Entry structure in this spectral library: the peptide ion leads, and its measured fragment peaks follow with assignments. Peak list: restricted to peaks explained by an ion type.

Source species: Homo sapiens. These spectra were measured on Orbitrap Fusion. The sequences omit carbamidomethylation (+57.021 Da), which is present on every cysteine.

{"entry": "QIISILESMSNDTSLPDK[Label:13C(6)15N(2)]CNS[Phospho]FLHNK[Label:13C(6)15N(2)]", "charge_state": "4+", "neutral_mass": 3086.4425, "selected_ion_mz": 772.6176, "data": [[173.126,48,"internal-IS-CO"],[201.121,30,"internal-IS"],[214.152,82,"a2"],[215.136,22,"internal-LE-CO"],[242.147,47,"b2"],[243.131,29,"internal-LE"],[269.166,40,"y2"],[355.229,22,"b3"],[406.227,62,"y3"],[424.249,56,"b4-H2O"],[425.237,35,"b4-NH3"],[519.316,43,"y4"],[537.332,70,"b5-H2O"],[538.325,32,"b5-NH3"],[555.342,27,"b5"],[650.414,39,"b6-H2O"],[666.370,28,"y5"],[679.324,100,"y11-H3PO4++"],[728.314,74,"y11++"],[735.865,25,"y12-H3PO4++"],[828.367,22,"y13++"],[829.903,36,"y14-H3PO4++"],[866.482,40,"b8-H2O"],[878.897,24,"y14++"],[887.413,31,"y15-H3PO4++"],[936.411,32,"y15++"],[944.434,31,"y16-H3PO4++"],[987.949,69,"y17-H3PO4++"],[993.423,24,"y16++"],[1028.426,21,"y17-NH3++"],[1036.938,41,"y17++"],[1096.982,31,"y19-H3PO4++"],[1357.635,53,"y11-H3PO4"],[1455.609,32,"y11"]]}
Conf.: 0.99

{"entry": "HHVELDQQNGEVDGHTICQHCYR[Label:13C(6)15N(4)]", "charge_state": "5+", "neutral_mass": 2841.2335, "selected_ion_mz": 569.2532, "data": [[185.125,12,"y1"],[187.068,15,"internal-GE"],[252.117,12,"b4++"],[275.121,42,"b2"],[356.179,19,"b3-H2O"],[366.172,27,"b6++"],[374.187,17,"b3"],[503.228,46,"b4"],[508.214,16,"y3"],[519.223,15,"y12+++"],[616.308,21,"b5"],[645.269,17,"y4"],[671.282,16,"y10++"],[728.796,33,"y11++"],[731.341,100,"b6"],[773.325,12,"y5"],[778.326,27,"y12++"],[933.353,27,"y6"],[1046.431,13,"y7"],[1147.492,15,"y8"]]}
Conf.: 0.99

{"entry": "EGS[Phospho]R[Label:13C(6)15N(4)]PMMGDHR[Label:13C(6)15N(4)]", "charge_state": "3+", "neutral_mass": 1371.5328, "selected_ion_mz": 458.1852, "data": [[161.597,7,"y2++"],[185.127,19,"y1"],[219.111,4,"y3++"],[247.621,7,"y4++"],[304.172,7,"y2-H2O"],[313.141,3,"y5++"],[322.186,100,"y2"],[422.202,4,"b4-H3PO4"],[437.213,4,"y3"],[476.220,5,"y4-H2O"],[494.235,36,"y4"],[502.169,23,"b4-H2O"],[573.264,7,"y10-H3PO4++"],[599.221,18,"b5-H2O"],[607.260,3,"y5-H2O"],[625.276,24,"y5"],[650.296,6,"b6-H3PO4"],[730.262,10,"b6-H2O"],[756.316,4,"y6"],[853.365,2,"y7"]]}
Conf.: 0.99

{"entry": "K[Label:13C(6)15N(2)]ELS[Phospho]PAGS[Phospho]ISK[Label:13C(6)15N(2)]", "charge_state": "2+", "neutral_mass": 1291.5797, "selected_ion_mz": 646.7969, "data": [[137.115,43,"y1-H2O"],[155.125,12,"y1"],[224.146,8,"y2-H2O"],[242.156,22,"y2"],[248.145,15,"b2-H2O"],[266.156,5,"b2"],[361.228,6,"b3-H2O"],[379.237,9,"b3"],[448.258,32,"b4-H3PO4"],[481.278,11,"y5-H3PO4"],[597.799,100,"precursor-H3PO4++"],[649.365,44,"y7-H3PO4"],[747.345,11,"y7"],[816.356,7,"y8-H3PO4"],[929.443,8,"y9-H3PO4"]]}
Conf.: 0.90
Close rivals: K[Label:13C(6)15N(2)]ELS[Phospho]PAGSIS[Phospho]K[Label:13C(6)15N(2)]	0.10

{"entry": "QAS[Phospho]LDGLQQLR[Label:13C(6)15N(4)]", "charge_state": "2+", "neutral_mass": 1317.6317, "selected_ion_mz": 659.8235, "data": [[172.106,14,"a2"],[182.090,13,"b2-H2O"],[183.075,7,"b2-NH3"],[185.125,23,"y1"],[200.102,9,"b2"],[269.120,11,"b3-H3PO4"],[298.208,21,"y2"],[350.070,8,"b3-NH3"],[426.264,25,"y3"],[511.280,7,"y9-H3PO4++"],[554.320,48,"y4"],[610.822,13,"precursor-H3PO4++"],[650.806,13,"precursor-H2O++"],[667.402,10,"y5"],[707.402,7,"y6-NH3"],[724.422,100,"y6"],[822.422,7,"y7-NH3"],[839.445,87,"y7"],[952.526,23,"y8"],[1021.542,35,"y9-H3PO4"],[1092.597,9,"y10-H3PO4"]]}
Conf.: 0.99